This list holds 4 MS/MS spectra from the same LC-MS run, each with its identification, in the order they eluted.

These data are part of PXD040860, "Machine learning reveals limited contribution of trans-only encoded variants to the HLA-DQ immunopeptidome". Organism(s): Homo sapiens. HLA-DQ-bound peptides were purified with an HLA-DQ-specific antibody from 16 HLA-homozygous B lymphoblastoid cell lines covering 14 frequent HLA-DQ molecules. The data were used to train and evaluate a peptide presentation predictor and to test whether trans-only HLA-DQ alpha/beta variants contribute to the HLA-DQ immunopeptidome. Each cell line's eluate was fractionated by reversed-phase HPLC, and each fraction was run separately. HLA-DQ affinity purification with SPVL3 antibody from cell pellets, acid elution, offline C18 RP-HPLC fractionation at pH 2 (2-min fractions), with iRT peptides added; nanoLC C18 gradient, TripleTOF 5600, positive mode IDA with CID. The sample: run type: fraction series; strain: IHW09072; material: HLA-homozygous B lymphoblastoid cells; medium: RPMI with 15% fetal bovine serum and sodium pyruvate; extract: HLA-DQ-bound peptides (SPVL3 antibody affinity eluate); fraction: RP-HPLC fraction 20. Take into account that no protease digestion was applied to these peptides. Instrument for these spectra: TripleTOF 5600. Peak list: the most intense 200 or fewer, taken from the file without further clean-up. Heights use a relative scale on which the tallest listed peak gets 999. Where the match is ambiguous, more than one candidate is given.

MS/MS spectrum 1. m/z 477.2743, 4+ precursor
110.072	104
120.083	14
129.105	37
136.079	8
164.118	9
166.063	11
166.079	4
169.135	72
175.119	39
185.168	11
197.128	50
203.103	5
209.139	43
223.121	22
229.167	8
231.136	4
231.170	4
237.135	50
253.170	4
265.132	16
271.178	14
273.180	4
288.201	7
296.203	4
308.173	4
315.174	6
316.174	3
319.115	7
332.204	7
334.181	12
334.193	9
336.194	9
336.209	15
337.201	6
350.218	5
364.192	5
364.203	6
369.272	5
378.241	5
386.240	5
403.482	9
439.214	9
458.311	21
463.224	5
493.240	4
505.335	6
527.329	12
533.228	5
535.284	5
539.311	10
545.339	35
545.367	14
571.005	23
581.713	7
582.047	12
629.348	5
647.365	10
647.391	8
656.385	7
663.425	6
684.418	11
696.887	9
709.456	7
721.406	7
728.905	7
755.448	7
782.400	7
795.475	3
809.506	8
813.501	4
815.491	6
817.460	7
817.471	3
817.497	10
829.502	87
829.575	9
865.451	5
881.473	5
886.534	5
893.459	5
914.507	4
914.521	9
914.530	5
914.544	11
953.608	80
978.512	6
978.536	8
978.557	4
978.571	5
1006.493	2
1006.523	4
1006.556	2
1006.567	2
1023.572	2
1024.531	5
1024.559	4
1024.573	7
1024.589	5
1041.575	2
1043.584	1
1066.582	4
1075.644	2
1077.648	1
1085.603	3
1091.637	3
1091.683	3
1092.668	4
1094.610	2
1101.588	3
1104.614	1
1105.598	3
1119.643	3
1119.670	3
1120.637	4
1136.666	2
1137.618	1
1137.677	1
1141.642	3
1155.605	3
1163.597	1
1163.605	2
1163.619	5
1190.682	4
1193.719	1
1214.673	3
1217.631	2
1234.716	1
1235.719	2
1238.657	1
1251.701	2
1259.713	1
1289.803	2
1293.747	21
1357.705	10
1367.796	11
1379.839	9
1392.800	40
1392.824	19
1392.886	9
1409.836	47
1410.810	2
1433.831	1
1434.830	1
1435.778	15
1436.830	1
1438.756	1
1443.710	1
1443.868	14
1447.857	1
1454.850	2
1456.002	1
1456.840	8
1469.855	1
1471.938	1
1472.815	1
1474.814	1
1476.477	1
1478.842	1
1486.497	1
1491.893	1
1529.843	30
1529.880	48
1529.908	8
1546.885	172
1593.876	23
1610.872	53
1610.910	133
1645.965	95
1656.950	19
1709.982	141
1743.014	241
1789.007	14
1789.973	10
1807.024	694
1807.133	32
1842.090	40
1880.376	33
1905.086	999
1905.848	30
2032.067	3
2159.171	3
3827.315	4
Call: VPVHVIRM(ox)EQRSGLIR
ID confidence: very likely
Close rivals: -
Formula: C82H144N28O22S; Matched intensity: 47%; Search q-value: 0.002; Protein: Polypeptide N-acetylgalactosaminyltransferase 1 (GALNT1, Q10472)
Annotated peaks: 175.119 [y1] | 288.201 [y2] | 458.311 [y4] | 545.339 [y5] | 273.180 [y5^2] | 829.502 [y7] | 1105.598 [y9] | 1610.872 [y13] | 403.482 [y13^4] | 1709.982 [y14] | 1807.024 [y15] | 197.128 [b2] | 296.203 [b3] | 539.311 [b9^2] | 271.178 [y2-NH3] | 527.329 [y5-H2O] | 684.418 [y6-NH3] | 1041.575 [y9-CH4SO] | 1357.705 [y11-NH3] | 1409.836 [y12-CH4SO] | 1456.840 [y12-NH3] | 728.905 [y12-NH3^2] | 1546.885 [y13-CH4SO] | 1593.876 [y13-NH3] | 1645.965 [y14-CH4SO] | 1743.014 [y15-CH4SO] | 1789.007 [y15-H2O] | 1789.973 [y15-NH3] | 1141.642 [b10-CH4SO] | 169.135 [a2] | 334.193 [internal-PVH] | 336.209 [internal-VHV] | 350.218 [internal-HVI] | 110.072 [imm. H]

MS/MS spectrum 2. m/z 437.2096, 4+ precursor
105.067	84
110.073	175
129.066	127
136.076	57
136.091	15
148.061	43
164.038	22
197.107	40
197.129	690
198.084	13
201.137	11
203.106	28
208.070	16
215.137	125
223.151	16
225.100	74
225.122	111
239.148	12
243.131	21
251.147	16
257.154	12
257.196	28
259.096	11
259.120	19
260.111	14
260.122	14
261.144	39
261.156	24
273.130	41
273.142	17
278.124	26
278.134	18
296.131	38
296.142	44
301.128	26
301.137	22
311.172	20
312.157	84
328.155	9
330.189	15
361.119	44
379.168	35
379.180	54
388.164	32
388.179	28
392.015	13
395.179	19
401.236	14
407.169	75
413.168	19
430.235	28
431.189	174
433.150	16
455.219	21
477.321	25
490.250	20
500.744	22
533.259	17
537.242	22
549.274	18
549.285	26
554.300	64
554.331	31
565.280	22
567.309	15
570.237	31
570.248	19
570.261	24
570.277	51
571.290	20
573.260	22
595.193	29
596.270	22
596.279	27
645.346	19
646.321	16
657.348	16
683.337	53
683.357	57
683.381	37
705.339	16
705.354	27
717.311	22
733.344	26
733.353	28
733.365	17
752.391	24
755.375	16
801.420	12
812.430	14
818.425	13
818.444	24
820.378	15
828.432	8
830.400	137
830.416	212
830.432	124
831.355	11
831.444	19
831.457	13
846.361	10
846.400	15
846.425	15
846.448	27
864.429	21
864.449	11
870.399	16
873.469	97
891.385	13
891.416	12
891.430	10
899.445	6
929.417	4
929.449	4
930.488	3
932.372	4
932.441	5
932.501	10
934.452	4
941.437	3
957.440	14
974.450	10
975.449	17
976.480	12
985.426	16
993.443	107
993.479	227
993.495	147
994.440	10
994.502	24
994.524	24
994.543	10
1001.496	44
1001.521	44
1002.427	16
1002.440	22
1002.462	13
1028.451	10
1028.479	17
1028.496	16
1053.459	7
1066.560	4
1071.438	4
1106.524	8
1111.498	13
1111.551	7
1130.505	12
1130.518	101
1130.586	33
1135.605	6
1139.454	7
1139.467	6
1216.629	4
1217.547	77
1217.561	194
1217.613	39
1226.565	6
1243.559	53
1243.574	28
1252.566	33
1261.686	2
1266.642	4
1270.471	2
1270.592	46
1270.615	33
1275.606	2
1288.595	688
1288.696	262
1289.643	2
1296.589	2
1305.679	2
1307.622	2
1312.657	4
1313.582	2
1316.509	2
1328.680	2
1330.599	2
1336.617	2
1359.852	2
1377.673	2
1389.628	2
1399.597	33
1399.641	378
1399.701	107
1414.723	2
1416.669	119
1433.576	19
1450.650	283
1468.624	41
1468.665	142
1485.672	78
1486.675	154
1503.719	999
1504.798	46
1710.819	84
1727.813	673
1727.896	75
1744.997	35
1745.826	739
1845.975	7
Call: EISQASHYFERHLE
ID confidence: near certain
Close rivals: -
Formula: C77H112N22O25; Matched intensity: 48%; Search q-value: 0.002; Protein: Interleukin-2 receptor subunit beta (IL2RB, P14784)
Annotated peaks: 148.061 [y1] | 261.144 [y2] | 554.300 [y4] | 683.357 [y5] | 830.416 [y6] | 993.479 [y7] | 1130.518 [y8] | 1217.561 [y9] | 1288.595 [y10] | 1416.669 [y11] | 1503.719 [y12] | 243.131 [b2] | 1485.672 [b12] | 812.430 [y6-H2O] | 975.449 [y7-H2O] | 976.480 [y7-NH3] | 1270.592 [y10-H2O] | 1399.641 [y11-NH3] | 1486.675 [y12-NH3] | 225.122 [b2-H2O] | 312.157 [b3-H2O] | 1330.599 [b11-H2O] | 1468.665 [b12-NH3] | 215.137 [a2] | 1745.826 [precursor] | 197.107 [internal-SH-CO] | 223.151 [internal-HL-CO] | 225.100 [internal-SH] | 251.147 [internal-HL] | 273.130 [internal-HY-CO] | 278.124 [internal-ASH-H2O] | 296.131 [internal-ASH] | 301.128 [internal-HY] | 388.164 [internal-SHY] | 570.277 [internal-FERH] | 596.279 [internal-YFER] | 110.073 [imm. H] | 136.076 [imm. Y] | 571.290 [internal-FERH+i]

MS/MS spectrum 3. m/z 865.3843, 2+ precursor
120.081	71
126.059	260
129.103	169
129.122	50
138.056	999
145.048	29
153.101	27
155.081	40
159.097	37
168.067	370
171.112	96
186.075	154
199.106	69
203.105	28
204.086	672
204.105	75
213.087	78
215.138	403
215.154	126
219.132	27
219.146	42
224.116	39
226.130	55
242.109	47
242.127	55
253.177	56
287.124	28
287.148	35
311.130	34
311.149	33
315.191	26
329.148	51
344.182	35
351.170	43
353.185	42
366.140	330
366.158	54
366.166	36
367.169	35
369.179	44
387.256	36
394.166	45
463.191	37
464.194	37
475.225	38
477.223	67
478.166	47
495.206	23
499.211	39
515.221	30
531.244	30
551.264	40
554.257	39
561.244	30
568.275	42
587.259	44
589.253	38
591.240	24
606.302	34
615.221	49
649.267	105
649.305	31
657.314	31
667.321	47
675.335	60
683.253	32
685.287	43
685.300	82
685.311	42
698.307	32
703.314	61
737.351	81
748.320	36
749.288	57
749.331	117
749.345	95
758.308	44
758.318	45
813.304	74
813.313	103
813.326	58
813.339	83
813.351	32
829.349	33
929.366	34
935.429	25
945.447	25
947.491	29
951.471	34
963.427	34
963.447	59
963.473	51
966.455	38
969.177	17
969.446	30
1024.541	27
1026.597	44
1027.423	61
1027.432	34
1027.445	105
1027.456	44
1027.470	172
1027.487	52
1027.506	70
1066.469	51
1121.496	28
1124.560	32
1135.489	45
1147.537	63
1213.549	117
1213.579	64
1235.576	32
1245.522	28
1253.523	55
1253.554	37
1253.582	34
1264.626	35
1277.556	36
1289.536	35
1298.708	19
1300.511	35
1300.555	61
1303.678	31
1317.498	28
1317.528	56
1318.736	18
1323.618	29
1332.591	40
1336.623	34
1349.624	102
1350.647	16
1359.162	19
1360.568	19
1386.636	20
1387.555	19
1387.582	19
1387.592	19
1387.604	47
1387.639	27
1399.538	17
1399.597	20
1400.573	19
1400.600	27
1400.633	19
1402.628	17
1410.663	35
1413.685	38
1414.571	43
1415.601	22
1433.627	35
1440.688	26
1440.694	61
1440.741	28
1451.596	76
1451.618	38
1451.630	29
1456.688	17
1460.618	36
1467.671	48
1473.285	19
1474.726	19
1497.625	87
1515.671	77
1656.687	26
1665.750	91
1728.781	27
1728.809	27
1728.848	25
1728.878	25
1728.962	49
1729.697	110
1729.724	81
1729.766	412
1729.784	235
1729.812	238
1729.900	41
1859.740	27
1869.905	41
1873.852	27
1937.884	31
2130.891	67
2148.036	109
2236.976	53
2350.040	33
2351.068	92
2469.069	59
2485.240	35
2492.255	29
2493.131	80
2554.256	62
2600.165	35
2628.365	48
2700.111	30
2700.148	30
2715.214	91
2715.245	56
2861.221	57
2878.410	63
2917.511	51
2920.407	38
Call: TPGSSSWPTHSQM(ox)DPV
ID confidence: very likely
Close rivals: -
Formula: C73H108N20O27S; Matched intensity: 16%; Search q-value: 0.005; Protein: Chemerin-like receptor 1 (CMKLR1, Q99788)
Annotated peaks: 215.138 [y2] | 829.349 [y7] | 1027.456 [y9] | 1213.549 [y10] | 1300.555 [y11] | 1387.604 [y12] | 199.106 [b2] | 703.314 [b7] | 1253.523 [b12] | 1400.600 [b13] | 1515.671 [b14] | 758.308 [b14^2] | 587.259 [y5-H2O] | 963.447 [y9-CH4SO] | 499.211 [b6-H2O] | 685.300 [b7-H2O] | 554.257 [b11-H2O^2] | 1235.576 [b12-H2O] | 1451.618 [b14-CH4SO] | 1497.625 [b14-H2O] | 749.288 [b14-H2O^2] | 171.112 [a2] | 1729.766 [precursor]

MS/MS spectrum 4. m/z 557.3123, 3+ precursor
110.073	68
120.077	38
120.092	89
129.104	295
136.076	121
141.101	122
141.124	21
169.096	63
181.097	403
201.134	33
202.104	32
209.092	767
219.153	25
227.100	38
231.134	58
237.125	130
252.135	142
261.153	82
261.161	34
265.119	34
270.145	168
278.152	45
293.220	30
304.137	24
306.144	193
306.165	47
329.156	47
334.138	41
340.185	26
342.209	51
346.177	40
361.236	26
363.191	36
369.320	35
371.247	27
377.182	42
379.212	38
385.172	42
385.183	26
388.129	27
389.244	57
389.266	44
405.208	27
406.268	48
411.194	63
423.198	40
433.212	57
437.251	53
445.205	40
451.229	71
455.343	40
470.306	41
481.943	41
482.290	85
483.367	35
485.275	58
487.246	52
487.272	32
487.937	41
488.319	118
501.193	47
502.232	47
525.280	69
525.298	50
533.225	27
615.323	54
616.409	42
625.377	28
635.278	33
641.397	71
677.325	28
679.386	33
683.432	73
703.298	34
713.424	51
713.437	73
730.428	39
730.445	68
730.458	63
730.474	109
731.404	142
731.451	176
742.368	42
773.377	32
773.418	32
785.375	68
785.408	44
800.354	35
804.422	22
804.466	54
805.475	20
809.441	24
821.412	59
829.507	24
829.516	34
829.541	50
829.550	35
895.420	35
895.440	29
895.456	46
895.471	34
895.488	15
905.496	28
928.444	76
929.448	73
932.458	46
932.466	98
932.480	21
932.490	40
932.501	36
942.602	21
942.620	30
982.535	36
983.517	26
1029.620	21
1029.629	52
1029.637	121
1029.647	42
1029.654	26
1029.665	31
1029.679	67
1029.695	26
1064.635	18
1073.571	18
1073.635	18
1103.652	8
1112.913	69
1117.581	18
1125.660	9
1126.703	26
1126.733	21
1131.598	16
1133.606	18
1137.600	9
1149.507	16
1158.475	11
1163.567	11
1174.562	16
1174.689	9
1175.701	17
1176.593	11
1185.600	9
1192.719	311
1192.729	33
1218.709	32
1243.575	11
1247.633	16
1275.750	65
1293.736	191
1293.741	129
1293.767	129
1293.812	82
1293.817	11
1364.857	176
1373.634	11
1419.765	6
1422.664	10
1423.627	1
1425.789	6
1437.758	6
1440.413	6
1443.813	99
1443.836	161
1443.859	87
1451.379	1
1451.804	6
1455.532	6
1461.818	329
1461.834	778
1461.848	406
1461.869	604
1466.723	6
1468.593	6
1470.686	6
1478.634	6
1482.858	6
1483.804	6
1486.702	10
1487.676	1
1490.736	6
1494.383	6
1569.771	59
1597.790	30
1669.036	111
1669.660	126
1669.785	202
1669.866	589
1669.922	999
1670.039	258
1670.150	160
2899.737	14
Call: (pyro)-QPPATYSLVNKVKNK
ID confidence: near certain
Close rivals: -
Formula: C76H124N20O22; Matched intensity: 36%; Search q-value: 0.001; Protein: SLP adapter and CSK-interacting membrane protein (SCIMP, Q6UWF3)
Annotated peaks: 261.153 [y2] | 389.244 [y3] | 488.319 [y4] | 616.409 [y5] | 730.458 [y6] | 829.541 [y7] | 942.602 [y8] | 1029.637 [y9] | 1192.719 [y10] | 1293.741 [y11] | 1461.848 [y13] | 731.404 [y13^2] | 209.092 [b2] | 306.144 [b3] | 377.182 [b4] | 129.104 [y1-H2O] | 470.306 [y4-H2O] | 713.424 [y6-NH3] | 1174.689 [y10-H2O] | 1175.701 [y10-NH3] | 1275.750 [y11-H2O] | 1443.836 [y13-H2O] | 181.097 [a2] | 278.152 [a3] | 1669.922 [precursor] | 252.135 [internal-PAT-H2O] | 270.145 [internal-PAT] | 342.209 [internal-VNK] | 433.212 [internal-PATY] | 136.076 [imm. Y]